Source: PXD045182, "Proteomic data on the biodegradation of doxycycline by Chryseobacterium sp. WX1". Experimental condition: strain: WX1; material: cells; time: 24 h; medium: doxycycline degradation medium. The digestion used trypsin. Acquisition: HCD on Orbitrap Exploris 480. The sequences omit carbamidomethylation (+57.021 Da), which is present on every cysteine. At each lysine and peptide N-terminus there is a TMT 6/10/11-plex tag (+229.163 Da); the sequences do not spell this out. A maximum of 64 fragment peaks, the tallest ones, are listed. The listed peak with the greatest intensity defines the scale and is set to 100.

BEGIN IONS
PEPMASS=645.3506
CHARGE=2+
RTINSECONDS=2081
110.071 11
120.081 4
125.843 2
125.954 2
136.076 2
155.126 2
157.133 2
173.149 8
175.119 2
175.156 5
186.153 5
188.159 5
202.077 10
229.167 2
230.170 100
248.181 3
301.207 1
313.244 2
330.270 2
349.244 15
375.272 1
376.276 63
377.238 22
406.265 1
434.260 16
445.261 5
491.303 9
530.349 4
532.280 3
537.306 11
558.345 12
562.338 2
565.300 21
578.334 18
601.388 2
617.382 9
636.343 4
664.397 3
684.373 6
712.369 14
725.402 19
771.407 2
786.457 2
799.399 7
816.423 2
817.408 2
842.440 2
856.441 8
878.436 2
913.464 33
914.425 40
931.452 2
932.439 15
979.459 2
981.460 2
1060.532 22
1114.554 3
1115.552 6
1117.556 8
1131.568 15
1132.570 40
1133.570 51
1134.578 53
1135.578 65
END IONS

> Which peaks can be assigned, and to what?
y1	376.28
y2	491.30
y3	578.33
y4	725.40
y5	856.44
y6	913.46
b1	377.24
b2	434.26
b3	565.30
b4	712.37
b5	799.40
b6	914.43
a1	349.24
a2	406.27
a3	537.31
a4	684.37
a5	771.41
p-H2O++	636.34
Imm-F	120.08
intact tag	230.17

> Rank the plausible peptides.
FGMFSDK [0.99]

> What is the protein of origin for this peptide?
VOC family protein (EG352_06365, A0AAD0YVF6, Chryseobacterium indologenes), residues 124 to 130; it is shared, with other genes numbering 1.

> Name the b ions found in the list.
b1, b2, b3, b4, b5 and b6.

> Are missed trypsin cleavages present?
Zero missed sites.

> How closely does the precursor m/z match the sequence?
Calculation gives m/z 645.3518, hence an error of -1.9 ppm.